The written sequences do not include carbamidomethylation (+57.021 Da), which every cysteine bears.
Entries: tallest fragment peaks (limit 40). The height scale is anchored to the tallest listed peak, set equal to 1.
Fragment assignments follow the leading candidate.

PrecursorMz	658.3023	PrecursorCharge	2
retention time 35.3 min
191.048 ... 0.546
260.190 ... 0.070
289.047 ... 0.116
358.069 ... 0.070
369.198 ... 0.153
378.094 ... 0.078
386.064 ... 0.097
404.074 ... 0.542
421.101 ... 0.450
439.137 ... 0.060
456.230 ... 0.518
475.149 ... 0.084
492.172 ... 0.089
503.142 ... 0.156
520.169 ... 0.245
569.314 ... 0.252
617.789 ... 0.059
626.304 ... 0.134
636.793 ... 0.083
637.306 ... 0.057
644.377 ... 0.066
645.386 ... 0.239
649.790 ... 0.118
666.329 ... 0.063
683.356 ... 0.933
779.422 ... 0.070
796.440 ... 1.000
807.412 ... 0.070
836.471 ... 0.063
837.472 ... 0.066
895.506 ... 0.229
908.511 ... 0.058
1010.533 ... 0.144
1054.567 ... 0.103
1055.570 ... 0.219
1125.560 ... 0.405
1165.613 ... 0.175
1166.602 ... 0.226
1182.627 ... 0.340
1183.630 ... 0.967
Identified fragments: 191.048 [b1], 369.198 [y3], 421.101 [b3], 456.230 [y4], 492.172 [a4], 520.169 [b4], 569.314 [y5], 626.304 [p-CH4SO 2+], 649.790 [p-NH3 2+], 666.329 [y6-NH3], 683.356 [y6], 796.440 [y7], 895.506 [y8], 1010.533 [y9], 1125.560 [y10]
Rank 1: [Carbamyl]-M[Oxidation]DDVINISGHR
Match confidence: 0.99
PTMs: carbamylation on the N-terminus and oxidation on M1
Elemental formula: C52H86N18O20S
Intensity explained: 56%
Cleavages seen: 8 of 10
Observed mass: 1314.590 Da

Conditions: The sample originates from Homo sapiens. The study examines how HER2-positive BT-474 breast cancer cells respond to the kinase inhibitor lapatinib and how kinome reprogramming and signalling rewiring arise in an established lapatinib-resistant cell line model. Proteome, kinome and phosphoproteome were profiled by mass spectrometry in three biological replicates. Conditions of this sample: strain: BT-474; material: cultured breast cancer cells; extract: full proteome, hydrophilic strong anion exchange fractionation; fraction: 10. Protein digestion was performed with trypsin. Acquired with HCD fragmentation.